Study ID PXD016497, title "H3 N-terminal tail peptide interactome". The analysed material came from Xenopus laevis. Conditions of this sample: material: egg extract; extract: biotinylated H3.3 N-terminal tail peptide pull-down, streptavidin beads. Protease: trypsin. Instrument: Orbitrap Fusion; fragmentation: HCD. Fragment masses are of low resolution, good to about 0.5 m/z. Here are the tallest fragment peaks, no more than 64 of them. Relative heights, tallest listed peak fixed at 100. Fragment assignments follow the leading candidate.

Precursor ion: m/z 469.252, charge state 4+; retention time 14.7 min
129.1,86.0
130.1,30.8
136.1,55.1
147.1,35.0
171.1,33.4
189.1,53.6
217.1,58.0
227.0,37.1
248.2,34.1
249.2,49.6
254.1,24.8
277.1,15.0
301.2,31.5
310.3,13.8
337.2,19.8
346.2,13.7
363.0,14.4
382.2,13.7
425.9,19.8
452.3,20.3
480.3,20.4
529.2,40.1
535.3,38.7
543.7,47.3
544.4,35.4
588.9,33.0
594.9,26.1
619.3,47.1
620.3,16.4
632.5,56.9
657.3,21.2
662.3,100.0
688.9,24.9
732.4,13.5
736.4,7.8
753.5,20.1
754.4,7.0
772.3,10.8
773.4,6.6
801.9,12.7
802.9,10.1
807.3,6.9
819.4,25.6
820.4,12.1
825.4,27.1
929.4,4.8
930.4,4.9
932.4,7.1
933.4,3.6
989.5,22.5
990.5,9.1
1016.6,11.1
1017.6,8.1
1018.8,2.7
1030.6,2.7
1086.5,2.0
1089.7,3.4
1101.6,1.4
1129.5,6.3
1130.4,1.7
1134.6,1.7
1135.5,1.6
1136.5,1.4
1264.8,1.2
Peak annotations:
  147.1 y1 +K
  248.2 y2 +T
  189.1 y3^2 +E
  619.3 y5 +EL
  310.3 y5^2
  452.3 y7^2 +RK
  1089.7 y9 +AD
  588.9 y10^2 +S
  632.5 y11^2 +S
  688.9 y12^2 +I
  753.5 y13^2 +E
  801.9 y14^2 +P
  535.3 y14^3
  171.1 b2 +LG
  129.1 y1-H2O
  254.1 b3-H2O
  480.3 b5-H2O
  620.3 y5 isotope
Proposed peptide: LGTPEISSADRKELETK 99%
Formula: C79H136N22O30
Calculated monoisotopic mass: 1872.9793 Da
Matched intensity: 40%
Protein match: acetyl-CoA carboxylase (acaca.S, A0A1L8H7I7)
Precursor neutral mass: 1872.979 Da